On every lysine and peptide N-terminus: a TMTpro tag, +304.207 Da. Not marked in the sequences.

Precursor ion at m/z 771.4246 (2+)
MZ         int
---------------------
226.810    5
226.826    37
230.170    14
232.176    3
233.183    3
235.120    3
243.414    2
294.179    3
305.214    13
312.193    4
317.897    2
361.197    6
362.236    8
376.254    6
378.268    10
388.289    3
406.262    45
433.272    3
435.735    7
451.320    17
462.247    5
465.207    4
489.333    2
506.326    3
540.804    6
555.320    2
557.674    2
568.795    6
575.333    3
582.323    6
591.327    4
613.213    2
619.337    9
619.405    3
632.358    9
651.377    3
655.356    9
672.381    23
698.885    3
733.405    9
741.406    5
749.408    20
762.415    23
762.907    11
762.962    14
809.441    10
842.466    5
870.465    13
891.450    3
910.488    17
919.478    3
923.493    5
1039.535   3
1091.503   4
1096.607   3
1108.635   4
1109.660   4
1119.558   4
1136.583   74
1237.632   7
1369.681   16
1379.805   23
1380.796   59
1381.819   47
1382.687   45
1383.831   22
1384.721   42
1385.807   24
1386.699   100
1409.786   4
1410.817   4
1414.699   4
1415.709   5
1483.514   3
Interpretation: TPETHPLTWR
How sure: secure, 99%
Monoisotopic mass: 1540.8323 Da; Precursor error: +1.5 ppm; Cleavages seen: 8 of 9; Measured neutral mass: 1540.835 Da; Order not shown by the fragments: W9-R10
What each peak is: y2 361.197; y3 462.247; y4 575.333; y5 672.381; y6 809.441; y7 910.488; y8 1039.535; y9 1136.583; y9^2+ 568.795; b1 406.262; b3 632.358; b4 733.405; b5 870.465; b5^2+ 435.735; b7^2+ 540.804; b8^2+ 591.327; y5-17 655.356; y9-17 1119.558; b8-18^2+ 582.323; a1 378.268; a5 842.466; prec-18^2+ 762.415; prec-17^2+ 762.907; internal PLT-18 294.179; internal PLT 312.193; internal PETH 465.207; tag ion 305.214

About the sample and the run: The protease here was trypsin. Spectra from Orbitrap Fusion Lumos.